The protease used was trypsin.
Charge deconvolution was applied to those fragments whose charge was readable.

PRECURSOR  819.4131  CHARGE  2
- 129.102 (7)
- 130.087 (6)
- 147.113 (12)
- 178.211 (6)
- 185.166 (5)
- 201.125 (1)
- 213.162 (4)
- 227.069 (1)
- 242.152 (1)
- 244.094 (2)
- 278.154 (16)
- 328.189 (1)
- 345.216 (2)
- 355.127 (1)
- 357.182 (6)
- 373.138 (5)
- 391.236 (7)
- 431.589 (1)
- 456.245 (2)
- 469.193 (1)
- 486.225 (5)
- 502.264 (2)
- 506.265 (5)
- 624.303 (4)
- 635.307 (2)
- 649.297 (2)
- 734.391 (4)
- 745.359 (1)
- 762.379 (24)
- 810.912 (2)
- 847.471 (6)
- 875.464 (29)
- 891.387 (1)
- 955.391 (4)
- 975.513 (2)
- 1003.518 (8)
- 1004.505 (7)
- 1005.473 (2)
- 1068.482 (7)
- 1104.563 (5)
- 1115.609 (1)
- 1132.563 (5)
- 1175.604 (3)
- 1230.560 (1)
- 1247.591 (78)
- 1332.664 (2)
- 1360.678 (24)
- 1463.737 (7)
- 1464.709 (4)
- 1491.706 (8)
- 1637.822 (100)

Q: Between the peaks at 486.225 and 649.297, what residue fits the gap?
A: It works out to 163.072, which fits tyrosine (Y) (residue mass 163.063).

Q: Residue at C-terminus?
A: Lysine, symbol K.

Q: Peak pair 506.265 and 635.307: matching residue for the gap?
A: The gap equals 129.042 and corresponds to glutamate (E), which has a residue mass of 129.043.

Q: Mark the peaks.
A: 129.102 y(1)-H2O, 130.087 y(1)-NH3, 147.113 y(1), 242.152 int(IQ), 278.154 y(2), 355.127 int(QED-H2O), 373.138 int(QED), 391.236 y(3), 486.225 b(4), 502.264 b(8)²⁺, 506.265 y(4), 624.303 b(10)²⁺, 635.307 y(5), 649.297 b(5), 745.359 b(6)-NH3, 762.379 b(6), 847.471 a(7), 875.464 b(7), 1003.518 b(8), 1104.563 a(9), 1132.563 b(9), 1230.560 b(10)-NH3, 1247.591 b(10), 1360.678 b(11), 1491.706 b(12), 1637.822 precursor

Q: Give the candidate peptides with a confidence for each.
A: AEREYIIQEDLMK
Match confidence: 0.99